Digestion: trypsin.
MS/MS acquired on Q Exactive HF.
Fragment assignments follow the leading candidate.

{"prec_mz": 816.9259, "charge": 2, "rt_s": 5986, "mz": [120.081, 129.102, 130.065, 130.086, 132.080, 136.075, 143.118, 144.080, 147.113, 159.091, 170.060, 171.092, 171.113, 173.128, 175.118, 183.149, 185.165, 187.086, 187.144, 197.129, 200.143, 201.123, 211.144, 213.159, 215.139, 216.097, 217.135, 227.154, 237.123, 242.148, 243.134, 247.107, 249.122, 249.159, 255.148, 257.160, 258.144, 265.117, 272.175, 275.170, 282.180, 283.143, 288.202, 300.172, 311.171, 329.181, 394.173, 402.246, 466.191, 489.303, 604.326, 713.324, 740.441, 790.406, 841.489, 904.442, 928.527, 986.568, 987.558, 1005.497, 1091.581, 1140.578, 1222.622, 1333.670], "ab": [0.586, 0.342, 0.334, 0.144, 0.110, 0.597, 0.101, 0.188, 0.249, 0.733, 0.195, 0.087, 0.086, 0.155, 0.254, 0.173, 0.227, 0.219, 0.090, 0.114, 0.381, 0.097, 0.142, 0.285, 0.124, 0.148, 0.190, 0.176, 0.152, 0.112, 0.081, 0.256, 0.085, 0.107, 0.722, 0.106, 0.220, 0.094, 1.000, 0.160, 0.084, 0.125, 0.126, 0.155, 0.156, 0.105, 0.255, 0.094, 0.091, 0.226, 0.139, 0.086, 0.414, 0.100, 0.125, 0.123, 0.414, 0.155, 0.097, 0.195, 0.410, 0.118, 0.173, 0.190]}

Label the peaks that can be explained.
147.113 y1 +K | 275.170 y2 +Q | 489.303 y4 +TI | 604.326 y5 +S[+27.9949] | 790.406 y6 +W | 904.442 y7 +N | 1005.497 y8 +T | 1333.670 y12 | 300.172 b2 +WL | 129.102 y1-H2O | 130.086 y1-NH3 | 257.160 y2-H2O | 258.144 y2-NH3 | 272.175 a2 | 216.097 int. GGT | 311.171 int. LTN-H2O | 329.181 int. LTN | 159.091 imm(W)

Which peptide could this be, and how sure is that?
1) WLGGTLTNWS[+27.9949]TIQK (0.85)

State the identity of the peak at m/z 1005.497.
The peak at m/z 1005.497 is y8: the last 8 residues (TNWSTIQK), charge 1+.